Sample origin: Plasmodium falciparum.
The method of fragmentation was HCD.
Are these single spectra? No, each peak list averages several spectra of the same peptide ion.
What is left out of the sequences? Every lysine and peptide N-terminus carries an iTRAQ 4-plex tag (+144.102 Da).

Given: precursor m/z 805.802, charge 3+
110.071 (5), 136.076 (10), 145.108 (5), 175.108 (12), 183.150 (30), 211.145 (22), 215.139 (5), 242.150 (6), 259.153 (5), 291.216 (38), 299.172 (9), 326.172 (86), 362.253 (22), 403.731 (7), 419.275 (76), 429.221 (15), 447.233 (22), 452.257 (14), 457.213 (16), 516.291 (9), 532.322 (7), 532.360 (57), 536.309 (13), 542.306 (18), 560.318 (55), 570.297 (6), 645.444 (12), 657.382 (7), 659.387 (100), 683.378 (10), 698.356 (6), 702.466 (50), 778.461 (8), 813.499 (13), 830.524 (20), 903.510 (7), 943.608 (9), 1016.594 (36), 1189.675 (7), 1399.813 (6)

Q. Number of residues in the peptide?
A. 20 residues long.

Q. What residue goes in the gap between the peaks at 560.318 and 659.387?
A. The gap amounts to 99.069; the matching residue is valine (V) at residue mass 99.068.

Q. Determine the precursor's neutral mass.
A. 2414.384 Da, from (m/z − 1.00728) × 3.

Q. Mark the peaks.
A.
cleaved tag: 145.11
internal PL-CO: 183.15
internal PL: 211.15
internal TI: 215.14
internal LQ: 242.15
b1: 259.15
y1: 291.22
internal LQG: 299.17
internal PID: 326.17
y2: 362.25
y3: 419.28
b3-H2O: 429.22
b3: 447.23
internal PIDM: 457.21
a4: 532.32
y4: 532.36
internal PLPID: 536.31
b4-H2O: 542.31
b4: 560.32
internal PIDML: 570.30
y5: 645.44
b5: 659.39
internal PIDMLQ: 698.36
y6: 702.47
y7-NH3: 813.50
y7: 830.52
b7: 903.51
y8: 943.61
b8: 1016.59
y10: 1189.68
y12: 1399.81

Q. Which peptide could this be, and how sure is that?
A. NSTIVFPLPIDMLQGIIGAK [0.99]

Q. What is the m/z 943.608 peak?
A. At m/z 943.608: y8, corresponding to the last 8 residues (LQGIIGAK), charge 1+.